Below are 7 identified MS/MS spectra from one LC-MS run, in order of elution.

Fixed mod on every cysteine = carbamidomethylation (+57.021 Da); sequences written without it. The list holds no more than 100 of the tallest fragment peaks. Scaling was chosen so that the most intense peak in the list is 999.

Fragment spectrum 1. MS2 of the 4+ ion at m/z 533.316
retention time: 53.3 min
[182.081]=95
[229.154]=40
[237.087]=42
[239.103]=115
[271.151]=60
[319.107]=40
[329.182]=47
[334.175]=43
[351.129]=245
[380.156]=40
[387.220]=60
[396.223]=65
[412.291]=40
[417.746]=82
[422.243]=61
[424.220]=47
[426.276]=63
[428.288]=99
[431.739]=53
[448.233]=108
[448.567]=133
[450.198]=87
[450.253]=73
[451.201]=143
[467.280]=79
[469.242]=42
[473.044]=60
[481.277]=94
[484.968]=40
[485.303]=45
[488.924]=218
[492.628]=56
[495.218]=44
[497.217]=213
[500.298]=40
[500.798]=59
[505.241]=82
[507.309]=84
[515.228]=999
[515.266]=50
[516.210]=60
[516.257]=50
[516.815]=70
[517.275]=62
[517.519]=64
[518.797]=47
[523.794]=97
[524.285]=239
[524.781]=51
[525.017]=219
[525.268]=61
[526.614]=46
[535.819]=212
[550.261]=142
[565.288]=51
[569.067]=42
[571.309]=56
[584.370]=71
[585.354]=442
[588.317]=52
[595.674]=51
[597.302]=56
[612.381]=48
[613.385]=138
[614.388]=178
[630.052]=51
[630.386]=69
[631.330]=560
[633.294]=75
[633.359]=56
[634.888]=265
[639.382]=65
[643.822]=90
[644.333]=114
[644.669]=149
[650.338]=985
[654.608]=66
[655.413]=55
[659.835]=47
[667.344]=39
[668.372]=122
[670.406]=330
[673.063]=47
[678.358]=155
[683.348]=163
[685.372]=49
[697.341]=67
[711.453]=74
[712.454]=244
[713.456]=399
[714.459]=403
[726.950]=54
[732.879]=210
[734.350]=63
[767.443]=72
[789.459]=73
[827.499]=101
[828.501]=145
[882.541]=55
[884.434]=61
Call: (ac)-AEHGLKIAVVGPQRTGKTLL (confidence 0.99)
Elemental formula: C95H164N28O27
Monoisotopic mass: 2129.2321 Da
From protein: Intraflagellar transport protein 22 (FAP9, A8HME3)
Assignments: y11(2+) = 585.35 | y13(2+) = 670.41 | y12(2+) = 634.89 | y10(2+) = 535.82 | y6-H2O = 614.39 | b6 = 678.36 | b5 = 550.26 | b9(2+) = 481.28 | y9(2+) = 507.31 | y17(3+) = 584.37 | y18(3+) iso1 = 630.39 | b7(2+) = 396.22 | b7-H2O(2+) = 387.22 | y14(2+) = 726.95 | b8(2+) = 431.74 | b17(3+) = 595.67 | y18(3+) = 630.05 | y19(3+) = 673.06 | y14(3+) iso1 = 485.30 | y14(3+) = 484.97 | y4-NH3(2+) = 229.15 | int(GLKI) = 412.29 | b3 = 380.16

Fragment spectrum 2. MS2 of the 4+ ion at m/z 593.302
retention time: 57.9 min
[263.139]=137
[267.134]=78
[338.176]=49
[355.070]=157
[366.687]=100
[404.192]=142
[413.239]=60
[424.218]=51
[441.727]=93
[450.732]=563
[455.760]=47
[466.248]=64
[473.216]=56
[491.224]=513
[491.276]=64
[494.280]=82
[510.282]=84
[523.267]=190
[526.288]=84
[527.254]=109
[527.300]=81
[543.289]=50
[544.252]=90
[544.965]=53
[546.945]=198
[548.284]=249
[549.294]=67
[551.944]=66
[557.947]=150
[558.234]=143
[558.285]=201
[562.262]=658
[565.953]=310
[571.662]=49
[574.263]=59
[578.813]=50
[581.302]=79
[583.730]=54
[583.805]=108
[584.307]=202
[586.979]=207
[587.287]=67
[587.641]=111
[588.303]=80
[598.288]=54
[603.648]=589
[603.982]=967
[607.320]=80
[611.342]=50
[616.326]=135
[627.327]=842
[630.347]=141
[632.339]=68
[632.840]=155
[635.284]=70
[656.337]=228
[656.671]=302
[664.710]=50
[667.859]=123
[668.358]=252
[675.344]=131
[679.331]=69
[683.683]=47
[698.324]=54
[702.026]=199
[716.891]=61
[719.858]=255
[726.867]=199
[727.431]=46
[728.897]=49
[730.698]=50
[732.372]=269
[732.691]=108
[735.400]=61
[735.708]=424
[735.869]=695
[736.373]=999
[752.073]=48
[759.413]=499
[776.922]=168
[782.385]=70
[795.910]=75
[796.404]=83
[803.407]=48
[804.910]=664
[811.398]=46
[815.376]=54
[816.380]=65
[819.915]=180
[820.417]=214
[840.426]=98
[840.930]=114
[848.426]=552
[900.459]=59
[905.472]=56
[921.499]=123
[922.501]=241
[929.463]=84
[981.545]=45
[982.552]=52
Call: GNNYASKHEVVASLPAGLASHTF (confidence 0.99)
Elemental formula: C105H160N30O33
Monoisotopic mass: 2369.1764 Da
Assignments: b14(2+) iso1 = 736.37 | b18(3+) iso1 = 603.98 | b19(3+) = 627.33 | b14(2+) = 735.87 | y5 = 562.26 | b18(3+) = 603.65 | y9(2+) = 450.73 | b17(2+) = 848.43 | y4 = 491.22 | b22(3+) = 735.71 | b17(3+) = 565.95 | b20(3+) iso1 = 656.67 | y7 = 732.37 | b20(3+) = 656.34 | b16(2+) iso1 = 820.42 | b14-H2O(2+) = 726.87 | b21(3+) = 702.03 | b16(3+) = 546.95 | b15(3+) = 523.27 | b16(2+) = 819.92 | y3 = 404.19 | y6 = 675.34 | y7(2+) = 366.69 | y9-H2O(2+) = 441.73 | y5-H2O = 544.25 | y2 = 267.13 | b13(2+) = 679.33 | y9 = 900.46 | y4-H2O = 473.22 | y6(2+) = 338.18 | y8 = 803.41 | b16-NH3(2+) = 811.40

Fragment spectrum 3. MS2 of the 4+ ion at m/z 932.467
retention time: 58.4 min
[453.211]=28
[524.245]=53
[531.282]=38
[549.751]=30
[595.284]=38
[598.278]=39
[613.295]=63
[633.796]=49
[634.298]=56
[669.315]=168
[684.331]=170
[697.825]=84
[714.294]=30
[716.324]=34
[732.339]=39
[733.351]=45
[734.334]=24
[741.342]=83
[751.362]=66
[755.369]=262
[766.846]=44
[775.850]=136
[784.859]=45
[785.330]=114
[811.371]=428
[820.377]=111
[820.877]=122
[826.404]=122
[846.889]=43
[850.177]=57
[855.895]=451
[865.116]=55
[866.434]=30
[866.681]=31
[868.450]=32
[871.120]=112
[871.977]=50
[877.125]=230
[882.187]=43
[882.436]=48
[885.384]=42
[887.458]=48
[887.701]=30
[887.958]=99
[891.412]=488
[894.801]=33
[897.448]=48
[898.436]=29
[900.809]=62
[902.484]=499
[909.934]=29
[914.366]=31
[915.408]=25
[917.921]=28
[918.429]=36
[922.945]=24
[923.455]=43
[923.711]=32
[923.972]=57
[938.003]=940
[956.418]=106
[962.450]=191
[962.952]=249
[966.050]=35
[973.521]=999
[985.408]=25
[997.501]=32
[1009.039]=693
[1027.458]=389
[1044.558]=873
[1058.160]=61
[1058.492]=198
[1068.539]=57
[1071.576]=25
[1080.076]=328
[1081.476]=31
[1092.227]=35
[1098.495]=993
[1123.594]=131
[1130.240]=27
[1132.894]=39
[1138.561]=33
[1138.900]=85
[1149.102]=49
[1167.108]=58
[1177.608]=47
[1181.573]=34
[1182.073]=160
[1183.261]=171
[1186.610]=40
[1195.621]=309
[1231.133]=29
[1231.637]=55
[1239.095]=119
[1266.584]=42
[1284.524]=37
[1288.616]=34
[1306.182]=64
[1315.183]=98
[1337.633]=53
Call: LAEPTEDEAAAPAAGSSAAAAAPTATVGSKRPAVLADGTY (confidence 0.90)
Elemental formula: C159H256N44O59
Monoisotopic mass: 3725.8384 Da
From protein: Coatomer subunit beta (CHLRE_04g217921v5, A0A2K3DTG4)
Assignments: y20(2+) = 973.52 | b11 = 1098.50 | y19(2+) = 938.00 | y22(2+) = 1044.56 | y21(2+) = 1009.04 | y18(2+) = 902.48 | b10 = 1027.46 | y23(2+) = 1080.08 | y26(2+) = 1195.62 | y29(3+) = 877.13 | y24(2+) = 1123.59 | b9 = 956.42 | y29(2+) = 1315.18 | y37(3+) iso1 = 1138.90 | y29-H2O(2+) = 1306.18 | y30(3+) = 900.81 | y25(2+) = 1167.11 | y27(2+) iso1 = 1231.64 | b14 = 1337.63 | b13 = 1266.58 | b8 = 885.38 | y26-H2O(2+) = 1186.61 | y38(3+) = 1181.57 | y37(3+) = 1138.56 | y27(2+) = 1231.13

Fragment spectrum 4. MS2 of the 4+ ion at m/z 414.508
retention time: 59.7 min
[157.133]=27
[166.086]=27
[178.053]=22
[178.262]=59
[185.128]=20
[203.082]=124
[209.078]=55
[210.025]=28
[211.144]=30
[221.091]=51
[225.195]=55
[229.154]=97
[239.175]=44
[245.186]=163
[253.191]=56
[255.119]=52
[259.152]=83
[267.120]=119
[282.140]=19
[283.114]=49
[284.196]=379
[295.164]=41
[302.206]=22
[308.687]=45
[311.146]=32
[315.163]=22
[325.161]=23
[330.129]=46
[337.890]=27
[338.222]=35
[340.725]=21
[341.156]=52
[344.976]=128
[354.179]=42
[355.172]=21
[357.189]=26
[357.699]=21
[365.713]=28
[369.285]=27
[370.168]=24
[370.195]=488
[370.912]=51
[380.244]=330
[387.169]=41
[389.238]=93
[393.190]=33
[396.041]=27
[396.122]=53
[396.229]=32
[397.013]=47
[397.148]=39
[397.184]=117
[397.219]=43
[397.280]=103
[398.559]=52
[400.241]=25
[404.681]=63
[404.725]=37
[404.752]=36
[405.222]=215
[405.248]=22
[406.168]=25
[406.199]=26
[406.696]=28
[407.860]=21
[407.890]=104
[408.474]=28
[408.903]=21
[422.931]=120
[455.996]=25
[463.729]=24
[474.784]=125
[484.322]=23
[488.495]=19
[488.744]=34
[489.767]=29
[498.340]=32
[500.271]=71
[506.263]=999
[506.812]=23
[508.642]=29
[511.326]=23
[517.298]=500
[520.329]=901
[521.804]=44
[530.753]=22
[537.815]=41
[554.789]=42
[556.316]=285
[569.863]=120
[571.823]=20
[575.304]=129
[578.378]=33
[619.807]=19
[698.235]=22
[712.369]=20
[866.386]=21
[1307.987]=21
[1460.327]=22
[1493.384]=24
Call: ALLDKKLGSIVQEKL (confidence 0.90)
Elemental formula: C75H135N19O22
Monoisotopic mass: 1654.0029 Da
From protein: Nop domain-containing protein (CHLRE_10g441400v5, A0A2K3DAI9)
Assignments: b10(2+) = 520.33 | y4 = 517.30 | b11(3+) = 380.24 | b11(2+) = 569.86 | b12(3+) = 422.93 | y3 = 389.24 | y4(2+) = 259.15 | y4-NH3 = 500.27 | y5(2+) = 308.69 | b14(3+) = 508.64 | a2 = 157.13 | b10-H2O(2+) = 511.33 | b2 = 185.13

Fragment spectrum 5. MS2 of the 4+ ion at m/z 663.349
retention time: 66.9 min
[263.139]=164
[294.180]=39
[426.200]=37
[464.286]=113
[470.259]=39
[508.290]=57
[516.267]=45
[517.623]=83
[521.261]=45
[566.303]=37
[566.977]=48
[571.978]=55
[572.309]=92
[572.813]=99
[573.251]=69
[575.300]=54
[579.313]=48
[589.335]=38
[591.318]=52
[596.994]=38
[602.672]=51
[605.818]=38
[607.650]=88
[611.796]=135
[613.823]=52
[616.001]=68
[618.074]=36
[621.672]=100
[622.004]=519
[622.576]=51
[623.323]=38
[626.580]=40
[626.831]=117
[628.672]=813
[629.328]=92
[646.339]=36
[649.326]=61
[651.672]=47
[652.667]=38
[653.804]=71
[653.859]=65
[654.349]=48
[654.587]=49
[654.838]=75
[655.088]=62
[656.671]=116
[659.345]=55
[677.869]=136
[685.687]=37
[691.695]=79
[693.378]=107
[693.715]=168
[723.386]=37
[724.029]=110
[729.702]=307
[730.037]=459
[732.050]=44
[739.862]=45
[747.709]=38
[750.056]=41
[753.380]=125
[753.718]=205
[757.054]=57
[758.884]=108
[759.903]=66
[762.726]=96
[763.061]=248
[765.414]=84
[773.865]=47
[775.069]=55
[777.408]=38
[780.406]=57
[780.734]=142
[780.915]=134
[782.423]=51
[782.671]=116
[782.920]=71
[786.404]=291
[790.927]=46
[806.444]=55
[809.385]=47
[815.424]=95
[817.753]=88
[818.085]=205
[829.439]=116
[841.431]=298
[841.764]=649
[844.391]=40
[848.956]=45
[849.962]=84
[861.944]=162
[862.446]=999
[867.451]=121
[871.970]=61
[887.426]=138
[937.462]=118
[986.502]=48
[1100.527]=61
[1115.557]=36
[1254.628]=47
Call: KAEEDALRAELKPVYGDSVDVAKF (confidence 0.99)
Elemental formula: C118H188N30O39
Monoisotopic mass: 2649.3650 Da
Assignments: y23(3+) iso1 = 841.76 | b20(3+) iso1 = 730.04 | b20(3+) = 729.70 | y23(3+) = 841.43 | b22(3+) = 786.40 | b21(3+) iso1 = 763.06 | y22(3+) iso1 = 818.09 | y19(3+) iso1 = 693.72 | b12(2+) = 677.87 | y9 = 937.46 | y4 = 464.29 | y19(3+) = 693.38 | b21(3+) = 762.73 | b15(3+) iso1 = 572.31 | b17(3+) = 629.33 | y22(3+) = 817.75 | y7 = 765.41 | b14(3+) = 517.62 | b5 = 573.25 | y10 = 1100.53 | b15(3+) = 571.98 | b11(2+) = 613.82 | y5 = 579.31 | b15-NH3(2+) = 848.96 | y2 = 294.18

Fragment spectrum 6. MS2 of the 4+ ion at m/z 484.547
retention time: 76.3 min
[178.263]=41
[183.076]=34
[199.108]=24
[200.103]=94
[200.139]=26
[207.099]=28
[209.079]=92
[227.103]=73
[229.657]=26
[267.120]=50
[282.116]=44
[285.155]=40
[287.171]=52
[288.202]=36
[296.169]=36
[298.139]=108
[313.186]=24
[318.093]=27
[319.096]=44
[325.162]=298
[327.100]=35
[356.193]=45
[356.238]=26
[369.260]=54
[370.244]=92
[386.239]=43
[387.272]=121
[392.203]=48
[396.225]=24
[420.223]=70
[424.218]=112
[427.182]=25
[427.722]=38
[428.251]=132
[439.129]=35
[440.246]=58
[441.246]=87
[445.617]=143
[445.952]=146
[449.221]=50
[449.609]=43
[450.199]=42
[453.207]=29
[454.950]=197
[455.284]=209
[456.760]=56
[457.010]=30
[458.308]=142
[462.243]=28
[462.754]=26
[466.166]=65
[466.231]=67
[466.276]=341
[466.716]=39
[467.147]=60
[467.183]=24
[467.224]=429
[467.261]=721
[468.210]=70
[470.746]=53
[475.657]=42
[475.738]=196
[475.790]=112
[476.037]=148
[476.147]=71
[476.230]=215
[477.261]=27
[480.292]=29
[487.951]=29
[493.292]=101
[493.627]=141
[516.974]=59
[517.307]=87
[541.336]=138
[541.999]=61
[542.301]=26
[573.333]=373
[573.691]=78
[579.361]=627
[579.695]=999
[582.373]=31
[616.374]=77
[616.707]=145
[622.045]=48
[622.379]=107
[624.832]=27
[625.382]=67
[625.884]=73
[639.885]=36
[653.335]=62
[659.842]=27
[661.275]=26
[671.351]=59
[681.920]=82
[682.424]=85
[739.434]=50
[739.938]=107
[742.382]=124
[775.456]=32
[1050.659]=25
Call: AQLPLEKKVELLDAVRL (confidence 0.99)
Elemental formula: C88H155N23O25
Monoisotopic mass: 1934.1564 Da
From protein: Aldehyde dehydrogenase domain-containing protein (CHLRE_12g501050v5, A0A2K3D385)
Assignments: y15(3+) iso1 = 579.70 | y15(3+) = 579.36 | y5 = 573.33 | int(VELL) = 455.28 | b12(3+) = 454.95 | y4 = 458.31 | b13(3+) iso1 = 493.63 | y3 = 387.27 | b13(3+) = 493.29 | b2 = 200.10 | y3-NH3 = 370.24 | b14(3+) iso1 = 517.31 | b12(2+) iso1 = 682.42 | b12(2+) = 681.92 | b11-H2O(2+) = 616.37 | b11(2+) iso1 = 625.88 | b11(2+) = 625.38 | b14(3+) = 516.97 | y3-H2O = 369.26 | y5(2+) = 287.17 | b13(2+) = 739.43 | y16(3+) = 622.05 | int(EKK) = 386.24 | y2 = 288.20 | b2-NH3 = 183.08 | parent-NH3(4+) = 480.29 | y4(2+) = 229.66 | b3 = 313.19

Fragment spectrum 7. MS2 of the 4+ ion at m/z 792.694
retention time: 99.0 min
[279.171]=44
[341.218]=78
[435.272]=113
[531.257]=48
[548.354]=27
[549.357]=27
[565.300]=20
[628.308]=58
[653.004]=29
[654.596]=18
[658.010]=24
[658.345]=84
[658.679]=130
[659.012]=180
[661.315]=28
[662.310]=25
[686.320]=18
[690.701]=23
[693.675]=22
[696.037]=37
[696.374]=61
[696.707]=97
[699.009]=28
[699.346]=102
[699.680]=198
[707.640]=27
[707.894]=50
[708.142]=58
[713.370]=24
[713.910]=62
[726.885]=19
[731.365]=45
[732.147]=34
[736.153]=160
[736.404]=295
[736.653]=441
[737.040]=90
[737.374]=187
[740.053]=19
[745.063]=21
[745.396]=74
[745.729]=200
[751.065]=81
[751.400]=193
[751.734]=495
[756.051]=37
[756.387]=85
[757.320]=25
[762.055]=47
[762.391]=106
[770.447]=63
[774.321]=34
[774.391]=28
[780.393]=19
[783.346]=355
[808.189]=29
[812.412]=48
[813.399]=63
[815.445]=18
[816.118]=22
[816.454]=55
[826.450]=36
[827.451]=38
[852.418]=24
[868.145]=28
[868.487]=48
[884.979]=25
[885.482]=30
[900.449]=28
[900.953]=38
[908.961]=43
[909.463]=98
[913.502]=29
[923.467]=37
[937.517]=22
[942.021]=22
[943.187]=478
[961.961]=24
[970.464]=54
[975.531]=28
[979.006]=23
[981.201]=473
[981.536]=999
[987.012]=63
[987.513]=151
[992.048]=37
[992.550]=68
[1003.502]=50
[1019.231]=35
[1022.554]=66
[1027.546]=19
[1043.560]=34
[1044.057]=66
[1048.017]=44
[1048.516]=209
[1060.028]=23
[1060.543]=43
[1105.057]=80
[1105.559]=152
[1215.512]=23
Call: IINPQGVVQHVTINDLPIGRSVDEALRTL (confidence 0.90)
Elemental formula: C139H235N41O43
Monoisotopic mass: 3166.7462 Da
From protein: thioredoxin-dependent peroxiredoxin (CHLRE_17g743897v5, A0A2K3CRX7)
Assignments: y27(3+) iso1 = 981.54 | y26(3+) = 943.19 | y27(3+) = 981.20 | y27(4+) iso2 = 736.65 | y27(4+) iso1 = 736.40 | y27(4+) = 736.15 | b3 = 341.22 | y18(2+) iso1 = 992.55 | y14(2+) = 770.45 | y13(2+) = 713.91 | y26(4+) iso2 = 708.14 | y22(3+) iso1 = 816.45 | y26(4+) iso1 = 707.89 | y18(2+) = 992.05 | y16(2+) iso1 = 885.48 | y24(3+) = 868.15 | y26(4+) = 707.64 | y16(2+) = 884.98 | y22(3+) = 816.12

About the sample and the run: The analysed material came from Chlamydomonas reinhardtii. Sample conditions: run type: fraction series; strain: UTEX 90; material: whole-cell native extract; treatment: DSSO crosslinking (0.5 mM, 1 hour); extract: size exclusion chromatography fraction of native extract; fraction: SEC fraction 14. Proteins were digested with chymotrypsin. Instrument: Orbitrap Fusion Lumos (fragmentation by CID).